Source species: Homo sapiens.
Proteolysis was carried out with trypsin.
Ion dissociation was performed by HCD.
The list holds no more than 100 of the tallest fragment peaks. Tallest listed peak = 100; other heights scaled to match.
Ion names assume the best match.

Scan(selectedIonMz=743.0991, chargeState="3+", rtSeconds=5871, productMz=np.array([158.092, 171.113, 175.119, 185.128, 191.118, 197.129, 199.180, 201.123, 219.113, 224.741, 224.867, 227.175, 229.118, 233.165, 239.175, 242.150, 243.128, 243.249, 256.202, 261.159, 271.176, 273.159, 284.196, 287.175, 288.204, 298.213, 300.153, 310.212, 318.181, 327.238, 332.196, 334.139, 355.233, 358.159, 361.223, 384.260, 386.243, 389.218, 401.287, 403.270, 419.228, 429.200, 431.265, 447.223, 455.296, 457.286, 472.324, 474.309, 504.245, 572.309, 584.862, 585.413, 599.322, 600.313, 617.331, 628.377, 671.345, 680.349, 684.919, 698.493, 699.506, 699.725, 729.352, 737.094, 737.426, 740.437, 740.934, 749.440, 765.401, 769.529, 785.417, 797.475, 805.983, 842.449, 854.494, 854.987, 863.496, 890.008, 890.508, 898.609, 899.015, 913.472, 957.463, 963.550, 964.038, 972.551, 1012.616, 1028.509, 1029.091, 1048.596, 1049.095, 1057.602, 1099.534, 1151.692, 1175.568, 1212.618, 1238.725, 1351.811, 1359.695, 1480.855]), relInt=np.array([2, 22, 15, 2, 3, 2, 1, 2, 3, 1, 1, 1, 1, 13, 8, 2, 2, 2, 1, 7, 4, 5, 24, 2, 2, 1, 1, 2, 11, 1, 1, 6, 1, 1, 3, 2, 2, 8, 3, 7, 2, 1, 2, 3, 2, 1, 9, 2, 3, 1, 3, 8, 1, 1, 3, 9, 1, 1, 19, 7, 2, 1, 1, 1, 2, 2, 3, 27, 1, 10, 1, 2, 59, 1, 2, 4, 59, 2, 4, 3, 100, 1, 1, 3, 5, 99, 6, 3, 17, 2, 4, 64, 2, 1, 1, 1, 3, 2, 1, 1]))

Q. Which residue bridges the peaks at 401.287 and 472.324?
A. The match is alanine (A): gap 71.037, residue mass 71.037.

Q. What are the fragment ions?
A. y1 +R (175.12); y2 +L (288.20); y3 +L (401.29); y4 +A (472.32); y5 +I (585.41); y6 +L (698.49); y7 +A (769.53); y9 +NE (1012.62); y10^2 +R (584.86); y11^2 +S (628.38); y12^2 +L (684.92); y13^2 +E (749.44); y14^2 +I (805.98); y15^2 +D (863.50); y16^2 +A (899.02); y18^2 +LF (1029.09); y19^2 +G (1057.60); b2 +IG (171.11); b3 +L (284.20); b4 +F (431.27); b6 +AD (617.33); b14^2 (765.40); y1-NH3 (158.09); y2-NH3 (271.18); y3-NH3 (384.26); y4-NH3 (455.30); y10-NH3 (1151.69); y11-NH3 (1238.73); y12-NH3 (1351.81); y13-NH3 (1480.86); y13-H2O^2 (740.44); y13-NH3^2 (740.93); y14-NH3^2 (797.48); y15-H2O^2 (854.49); y15-NH3^2 (854.99); y16-H2O^2 (890.01); y16-NH3^2 (890.51); y17-H2O^2 (963.55); y17-NH3^2 (964.04); y19-H2O^2 (1048.60); y19-NH3^2 (1049.10); b6-H2O (599.32); a3 (256.20); a4 (403.27); precursor-H2O^3 (737.09); precursor-NH3^3 (737.43); AL internal (185.13); FA-CO internal (191.12); LI-CO internal (199.18); LS internal (201.12); FA internal (219.11); LI internal (227.18); DI internal (229.12); LF-CO internal (233.17); LF internal (261.16); ALI internal (298.21); ADI internal (300.15); GLF internal (318.18); LFA internal (332.20); FAD internal (334.14); DIE internal (358.16); GLFA internal (389.22); ADIE internal (429.20); LFAD internal (447.22)

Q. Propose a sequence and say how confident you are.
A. IGLFADIELSRNEALIALLR
Probability correct: 99%